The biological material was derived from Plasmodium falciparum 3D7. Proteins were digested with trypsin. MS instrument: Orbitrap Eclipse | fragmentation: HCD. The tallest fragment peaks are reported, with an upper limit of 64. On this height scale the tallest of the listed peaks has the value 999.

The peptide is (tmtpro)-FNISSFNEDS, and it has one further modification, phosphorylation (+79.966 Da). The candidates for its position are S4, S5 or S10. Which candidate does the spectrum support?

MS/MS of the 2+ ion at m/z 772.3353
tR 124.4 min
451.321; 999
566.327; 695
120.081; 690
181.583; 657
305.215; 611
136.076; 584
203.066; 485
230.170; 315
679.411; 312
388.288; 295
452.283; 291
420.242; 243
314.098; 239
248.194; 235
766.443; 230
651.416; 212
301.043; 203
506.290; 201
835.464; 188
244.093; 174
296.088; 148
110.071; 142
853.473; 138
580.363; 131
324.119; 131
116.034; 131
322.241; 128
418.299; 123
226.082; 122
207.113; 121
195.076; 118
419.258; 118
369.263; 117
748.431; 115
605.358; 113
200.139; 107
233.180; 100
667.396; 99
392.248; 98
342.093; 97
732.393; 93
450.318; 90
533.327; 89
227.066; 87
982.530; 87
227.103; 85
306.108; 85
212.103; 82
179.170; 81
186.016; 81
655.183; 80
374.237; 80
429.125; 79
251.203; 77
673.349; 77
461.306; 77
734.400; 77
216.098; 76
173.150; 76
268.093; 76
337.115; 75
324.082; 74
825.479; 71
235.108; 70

ion(s): y1 at 186.016, y2 at 301.043 and b5 at 853.473 | fits: S10 | does not fit: S5. There is a fit between y2 at 301.043, b4 at 766.443 and b5 at 853.473 and S10, and none between y2 at 301.043, b4 at 766.443 and b5 at 853.473 and S4. Result: site S10, (tmtpro)-FNISSFNEDS(ph).

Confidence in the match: 99%
Ion assignments: {"F immonium": 120.081, "y1": 186.016, "y2-H3PO4": 203.066, "y2": 301.043, "whole tag": 305.215, "b1": 452.283, "b2": 566.327, "a3": 651.416, "b3": 679.411, "b4-H2O": 748.431, "b4": 766.443, "a5": 825.479, "b5-H2O": 835.464, "b5": 853.473, "b6-H2O": 982.530}